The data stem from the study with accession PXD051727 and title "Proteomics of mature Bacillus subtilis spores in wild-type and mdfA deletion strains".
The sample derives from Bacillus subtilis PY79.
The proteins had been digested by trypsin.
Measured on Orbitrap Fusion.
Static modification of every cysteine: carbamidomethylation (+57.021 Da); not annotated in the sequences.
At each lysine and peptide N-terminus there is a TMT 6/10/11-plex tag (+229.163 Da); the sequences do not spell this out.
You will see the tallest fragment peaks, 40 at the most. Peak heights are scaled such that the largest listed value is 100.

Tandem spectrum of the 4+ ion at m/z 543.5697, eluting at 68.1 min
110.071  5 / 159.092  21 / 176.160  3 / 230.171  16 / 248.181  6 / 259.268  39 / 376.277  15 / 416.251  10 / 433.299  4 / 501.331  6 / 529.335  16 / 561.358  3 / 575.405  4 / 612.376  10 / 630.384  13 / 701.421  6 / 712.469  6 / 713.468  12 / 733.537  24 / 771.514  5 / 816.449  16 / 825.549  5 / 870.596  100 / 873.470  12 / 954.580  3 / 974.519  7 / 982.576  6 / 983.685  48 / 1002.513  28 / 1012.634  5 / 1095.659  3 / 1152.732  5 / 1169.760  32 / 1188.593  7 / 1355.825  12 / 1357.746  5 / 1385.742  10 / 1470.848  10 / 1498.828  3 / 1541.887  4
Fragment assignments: 376.277 is y1+ +K, 733.537 is y2+ +K, 870.596 is y3+ +H, 983.685 is y4+ +I, 1169.760 is y5+ +W, 1355.825 is y7+ +GE, 1470.848 is y8+ +D, 1541.887 is y9+ +A, 416.251 is b1+ +W, 529.335 is b2+ +L, 630.384 is b3+ +T, 701.421 is b4+ +A, 816.449 is b5+ +D, 873.470 is b6+ +G, 1002.513 is b7+ +E, 1188.593 is b8+ +W, 1152.732 is y5-NH3+, 612.376 is b3-H2O+, 974.519 is a7+, 110.071 is immonium H, 159.092 is immonium W, 230.171 is tag ion
Candidate: WLTADGEWIHKK (prob. 0.99)
Modifications: only the fixed ones; Chemical formula: C94[13C]12H162N21[15N]3O24; Mass error: -0.5 ppm; Matched intensity: 76%; Bond coverage: 11 of 11; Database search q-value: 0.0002; Protein match: Carboxy-terminal processing protease CtpA (ctpA, O34666); Protein positions: 344-355; Protein's organism: Bacillus subtilis; Stretches of unproven order: none